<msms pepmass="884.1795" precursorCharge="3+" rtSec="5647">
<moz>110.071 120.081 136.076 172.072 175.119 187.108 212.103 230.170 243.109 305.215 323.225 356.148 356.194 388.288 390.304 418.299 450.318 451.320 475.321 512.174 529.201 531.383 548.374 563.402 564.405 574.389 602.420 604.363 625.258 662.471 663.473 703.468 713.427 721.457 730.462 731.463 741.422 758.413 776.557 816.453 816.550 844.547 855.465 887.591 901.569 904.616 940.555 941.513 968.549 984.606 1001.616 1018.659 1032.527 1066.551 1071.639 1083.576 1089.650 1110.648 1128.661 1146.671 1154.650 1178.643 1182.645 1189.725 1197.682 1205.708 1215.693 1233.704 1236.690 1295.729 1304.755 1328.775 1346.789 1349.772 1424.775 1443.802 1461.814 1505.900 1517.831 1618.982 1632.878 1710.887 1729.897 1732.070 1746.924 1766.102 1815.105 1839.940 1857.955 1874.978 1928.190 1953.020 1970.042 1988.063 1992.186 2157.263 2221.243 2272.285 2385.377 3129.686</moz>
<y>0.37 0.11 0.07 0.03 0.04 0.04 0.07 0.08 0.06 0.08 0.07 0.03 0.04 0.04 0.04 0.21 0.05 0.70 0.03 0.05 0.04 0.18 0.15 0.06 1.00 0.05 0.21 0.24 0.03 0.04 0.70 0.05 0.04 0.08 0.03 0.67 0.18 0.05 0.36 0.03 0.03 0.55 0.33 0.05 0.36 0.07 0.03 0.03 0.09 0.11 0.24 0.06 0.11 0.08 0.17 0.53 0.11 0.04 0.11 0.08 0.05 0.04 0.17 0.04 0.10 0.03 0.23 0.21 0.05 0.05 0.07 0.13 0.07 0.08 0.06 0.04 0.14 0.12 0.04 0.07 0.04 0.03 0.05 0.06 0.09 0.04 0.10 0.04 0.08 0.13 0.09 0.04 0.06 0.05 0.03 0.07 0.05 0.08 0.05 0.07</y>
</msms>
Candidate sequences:
* (tmtpro)-LLAELGTSGSIDGNNQLVIK(tmtpro), probability 0.99
Mods: a TMTpro tag on the N-terminus and a TMTpro tag on K20; Formula: C104[13C]14H202N26[15N]4O37; Monoisotopic mass: 2649.5198 Da; Precursor error: -1.2 ppm; Explained intensity: 60%; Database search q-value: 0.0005; Organism: Rattus norvegicus; Observed mass: 2649.517 Da; Order not fixed by the main ion series: T7-S8, G13-N14
Annotated peaks: {"y1": 451.32, "y2": 564.41, "y3": 663.47, "y4": 776.56, "y5": 904.62, "y6": 1018.66, "y8": 1189.73, "y9": 1304.76, "b1": 418.30, "b2": 531.38, "b3": 602.42, "b4": 731.46, "b5": 844.55, "b6": 901.57, "b8": 1089.65, "b9": 1146.67, "b10": 1233.70, "b11": 1346.79, "b12": 1461.81, "b14": 1632.88, "b15": 1746.92, "b16": 1874.98, "b17": 1988.06, "y5-NH3": 887.59, "y13-NH3++": 816.45, "b7-H2O": 984.61, "b8-H2O": 1071.64, "b9-H2O": 1128.66, "b10-H2O": 1215.69, "b11-H2O": 1328.78, "b12-H2O": 1443.80, "b15-NH3": 1729.90, "b16-NH3": 1857.96, "b17-H2O": 1970.04, "a1": 390.30, "a4": 703.47, "a5": 816.55, "a10": 1205.71, "int. GN": 172.07, "int. NQ": 243.11, "int. NQL": 356.19, "whole tag": 305.22}

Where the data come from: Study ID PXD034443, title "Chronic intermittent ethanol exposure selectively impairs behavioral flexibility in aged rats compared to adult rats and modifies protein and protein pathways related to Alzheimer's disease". Sample: Rattus norvegicus. Sample conditions: material: hippocampus; time: young adult (8 weeks old at start); tmt mix: ethanol gavage and water gavage rats; fraction: 10. Digestion was done with trypsin. The peptides were measured on Q Exactive HF.